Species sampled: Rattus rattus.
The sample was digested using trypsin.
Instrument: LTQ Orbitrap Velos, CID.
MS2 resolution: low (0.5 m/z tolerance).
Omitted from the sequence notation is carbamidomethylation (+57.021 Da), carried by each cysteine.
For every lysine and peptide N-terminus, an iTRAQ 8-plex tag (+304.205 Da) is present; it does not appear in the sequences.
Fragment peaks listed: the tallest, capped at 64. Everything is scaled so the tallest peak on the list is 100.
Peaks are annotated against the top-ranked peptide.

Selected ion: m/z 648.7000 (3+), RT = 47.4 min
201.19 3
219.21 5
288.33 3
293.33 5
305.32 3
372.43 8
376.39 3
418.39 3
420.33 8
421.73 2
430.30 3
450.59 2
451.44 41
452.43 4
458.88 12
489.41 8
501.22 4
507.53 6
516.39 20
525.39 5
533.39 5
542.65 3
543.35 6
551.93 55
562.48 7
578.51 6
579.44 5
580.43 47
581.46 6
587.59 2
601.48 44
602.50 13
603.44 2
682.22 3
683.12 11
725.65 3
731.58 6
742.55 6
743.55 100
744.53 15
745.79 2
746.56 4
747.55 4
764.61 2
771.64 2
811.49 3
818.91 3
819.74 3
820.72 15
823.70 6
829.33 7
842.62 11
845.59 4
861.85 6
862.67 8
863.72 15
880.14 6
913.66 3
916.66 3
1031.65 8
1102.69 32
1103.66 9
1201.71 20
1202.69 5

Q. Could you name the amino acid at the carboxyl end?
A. Lysine, symbol K.

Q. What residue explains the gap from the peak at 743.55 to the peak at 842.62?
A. The gap amounts to 99.07; the matching residue is valine (V) at residue mass 99.07.

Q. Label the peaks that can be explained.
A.
  451.44 y1 +K
  580.43 y2 +E
  743.55 y3 +Y
  372.43 y3++
  842.62 y4 +V
  913.66 y5 +A
  376.39 b1 +A
  489.41 b2 +L
  731.58 b4 +IE
  845.59 b5 +N
  916.66 b6 +A
  458.88 b6++
  1031.65 b7 +D
  516.39 b7++
  1102.69 b8 +A
  551.93 b8++
  1201.71 b9 +V
  601.48 b9++
  683.12 b10++ +Y
  562.48 y2-H2O
  452.43 y1 isotope
  581.46 y2 isotope
  744.53 y3 isotope
  1103.66 b8 isotope
  1202.69 b9 isotope

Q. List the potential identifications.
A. ALIENADAVYEK
Reliability: almost certain

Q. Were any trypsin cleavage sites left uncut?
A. No, none.

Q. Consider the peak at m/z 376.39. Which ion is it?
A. mz=376.39; ion=b1; description=the first residue (A), charge 1+

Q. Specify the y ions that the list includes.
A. y1, y2, y3, y4 and y5.

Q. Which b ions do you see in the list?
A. b1, b2, b4, b5, b6, b7, b8, b9 and b10.